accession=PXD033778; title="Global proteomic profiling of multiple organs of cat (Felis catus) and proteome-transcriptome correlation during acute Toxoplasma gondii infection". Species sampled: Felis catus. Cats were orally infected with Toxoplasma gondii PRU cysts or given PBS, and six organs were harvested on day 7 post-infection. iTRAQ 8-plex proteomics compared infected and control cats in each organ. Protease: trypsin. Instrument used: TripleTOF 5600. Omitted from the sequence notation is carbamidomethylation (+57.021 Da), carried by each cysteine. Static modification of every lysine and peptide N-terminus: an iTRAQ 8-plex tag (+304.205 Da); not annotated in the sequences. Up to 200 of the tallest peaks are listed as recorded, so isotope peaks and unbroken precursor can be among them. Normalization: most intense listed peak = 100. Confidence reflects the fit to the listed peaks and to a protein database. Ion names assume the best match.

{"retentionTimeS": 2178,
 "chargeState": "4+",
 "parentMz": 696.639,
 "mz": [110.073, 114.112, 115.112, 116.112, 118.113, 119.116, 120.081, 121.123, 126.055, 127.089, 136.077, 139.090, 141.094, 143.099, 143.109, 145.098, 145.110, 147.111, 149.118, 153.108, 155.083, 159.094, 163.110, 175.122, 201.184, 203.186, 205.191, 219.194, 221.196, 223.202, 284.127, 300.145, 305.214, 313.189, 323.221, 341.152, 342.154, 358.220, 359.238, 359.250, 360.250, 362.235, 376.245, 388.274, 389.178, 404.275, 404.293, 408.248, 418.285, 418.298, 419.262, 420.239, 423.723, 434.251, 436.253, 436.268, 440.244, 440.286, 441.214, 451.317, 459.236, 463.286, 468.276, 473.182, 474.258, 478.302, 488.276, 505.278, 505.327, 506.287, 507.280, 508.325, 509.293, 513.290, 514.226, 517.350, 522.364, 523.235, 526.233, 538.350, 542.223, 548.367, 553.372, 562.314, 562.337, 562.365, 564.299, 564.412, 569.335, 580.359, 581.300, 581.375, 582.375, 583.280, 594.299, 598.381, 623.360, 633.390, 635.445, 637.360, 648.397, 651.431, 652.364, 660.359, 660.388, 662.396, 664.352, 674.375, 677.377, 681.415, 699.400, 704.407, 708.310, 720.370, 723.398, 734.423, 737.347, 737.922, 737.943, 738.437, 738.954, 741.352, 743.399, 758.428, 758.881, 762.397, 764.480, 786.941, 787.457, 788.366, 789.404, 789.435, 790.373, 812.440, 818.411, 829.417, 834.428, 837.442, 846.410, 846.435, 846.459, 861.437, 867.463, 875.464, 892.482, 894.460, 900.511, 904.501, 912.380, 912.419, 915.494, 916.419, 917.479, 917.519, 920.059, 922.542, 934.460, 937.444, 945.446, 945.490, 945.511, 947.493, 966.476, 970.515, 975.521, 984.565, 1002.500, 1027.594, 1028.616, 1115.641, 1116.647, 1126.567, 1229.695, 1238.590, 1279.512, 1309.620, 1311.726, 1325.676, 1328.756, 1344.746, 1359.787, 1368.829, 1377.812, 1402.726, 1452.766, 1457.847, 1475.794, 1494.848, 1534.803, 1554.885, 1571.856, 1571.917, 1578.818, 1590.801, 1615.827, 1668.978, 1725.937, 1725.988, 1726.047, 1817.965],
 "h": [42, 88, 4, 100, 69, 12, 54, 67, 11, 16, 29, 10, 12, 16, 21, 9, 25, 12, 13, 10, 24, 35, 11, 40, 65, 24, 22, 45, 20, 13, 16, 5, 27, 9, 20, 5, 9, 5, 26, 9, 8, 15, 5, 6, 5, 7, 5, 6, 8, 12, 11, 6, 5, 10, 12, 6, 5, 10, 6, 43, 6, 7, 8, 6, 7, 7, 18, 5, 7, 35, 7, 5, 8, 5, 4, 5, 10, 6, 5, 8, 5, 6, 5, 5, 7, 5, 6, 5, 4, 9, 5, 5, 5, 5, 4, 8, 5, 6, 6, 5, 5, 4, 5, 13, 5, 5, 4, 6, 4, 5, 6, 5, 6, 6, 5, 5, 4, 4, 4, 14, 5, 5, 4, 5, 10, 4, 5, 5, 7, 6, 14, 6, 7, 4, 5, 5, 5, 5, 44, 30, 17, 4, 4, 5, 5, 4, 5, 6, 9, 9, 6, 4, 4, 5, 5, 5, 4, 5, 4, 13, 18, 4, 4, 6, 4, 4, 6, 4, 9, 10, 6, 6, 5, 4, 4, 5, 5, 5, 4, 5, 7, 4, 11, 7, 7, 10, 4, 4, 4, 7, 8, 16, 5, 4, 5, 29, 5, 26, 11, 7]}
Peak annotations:
y1 +R: 175.122
y3 +AL: 359.238
y4 +D: 474.258
y6 +FL: 734.423
y9 +PVP: 1027.594
y12 +PPR: 1377.812
y13^2 +P: 737.943
y14 +P: 1571.917
y15 +P: 1668.978
y16 +G: 1725.988
b1 +G: 362.235
b2 +G: 419.262
b3 +S: 506.287
b5 +PG: 660.359
b6 +E: 789.404
b7 +G: 846.435
b8 +V: 945.490
y5-H2O: 569.335
y12-H2O: 1359.787
y13-NH3: 1457.847
y14-NH3: 1554.885
b3-H2O: 488.276
a3: 478.302
internal PGE: 284.127
tag ion: 305.214
reporter ion: 114.112
reporter ion: 115.112
reporter ion: 116.112
reporter ion: 118.113
reporter ion: 119.116
First choice: GGSPGEGVLGPPPPPRPVPFLDALR (prob. 0.99)
Elemental formula: C121[13C]7H203N34[15N]O34
Calculated mass: 2782.5437 Da
Intensity explained: 30%
From protein: Integrator complex subunit 5 (INTS5, A0ABI8ARZ5)
Residues: 454-478